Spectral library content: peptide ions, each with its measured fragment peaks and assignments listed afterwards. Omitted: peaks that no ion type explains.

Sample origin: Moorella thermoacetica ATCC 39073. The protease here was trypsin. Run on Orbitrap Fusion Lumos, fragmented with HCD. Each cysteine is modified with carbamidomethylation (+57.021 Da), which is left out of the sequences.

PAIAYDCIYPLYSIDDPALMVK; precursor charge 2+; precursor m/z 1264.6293
> 136.076   0.08 = immonium Y
> 141.103   0.17 = a2
> 147.112   0.08 = y1
> 169.097   0.63 = b2
> 211.145   0.08 = internal-PL
> 246.181   0.10 = y2
> 282.181   0.62 = b3
> 325.222   0.10 = a4
> 350.133   0.07 = internal-AYD
> 353.218   0.38 = b4
> 374.205   0.08 = internal-IYP
> 377.223   0.15 = y3
> 389.148   0.07 = internal-DCI
> 413.222   0.21 = internal-PALM
> 439.130   0.08 = internal-YDC
> 488.290   0.11 = a5
> 490.304   0.11 = y4
> 512.291   0.12 = internal-PALMV
> 516.286   0.14 = b5
> 613.297   0.07 = b6-H2O
> 631.310   0.24 = b6
> 658.396   1.00 = y6
> 689.346   0.08 = internal-PLYSID
> 773.426   0.12 = y7
> 791.336   0.19 = b7
> 888.449   0.10 = y8
> 904.424   0.11 = b8
> 1067.495   0.08 = b9
> 1088.565   0.12 = y10
> 1251.637   0.11 = y11
> 1461.764   0.41 = y13
> 1624.822   0.21 = y14
P(correct): 99%

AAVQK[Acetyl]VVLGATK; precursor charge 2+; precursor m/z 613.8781
> 126.091   0.19 = immonium K(ac)-NH3
> 129.103   0.16 = y1-H2O
> 130.086   0.08 = y1-NH3
> 143.082   0.16 = b2
> 143.117   0.08 = immonium K(ac)
> 147.113   0.20 = y1
> 171.112   0.08 = internal-AV
> 228.135   0.27 = internal-VQ
> 242.149   0.22 = b3
> 248.160   0.20 = y2
> 270.180   0.06 = internal-K[Acetyl]V
> 299.172   0.16 = internal-QK[Acetyl]
> 319.197   0.09 = y3
> 369.248   0.08 = internal-K[Acetyl]VV
> 370.207   0.06 = b4
> 376.220   0.51 = y4
> 398.242   0.20 = internal-VQK[Acetyl]
> 484.301   0.49 = y9-H2O^2
> 489.305   0.48 = y5
> 493.305   0.22 = y9^2
> 497.307   0.09 = internal-VQK[Acetyl]V
> 540.315   0.13 = b5
> 542.842   0.12 = y10^2
> 588.373   0.53 = y6
> 639.383   0.09 = b6
> 687.441   0.86 = y7
> 857.546   1.00 = y8
> 967.604   0.09 = y9-H2O
> 968.574   0.34 = y9-NH3
> 985.605   0.59 = y9
P(correct): 90%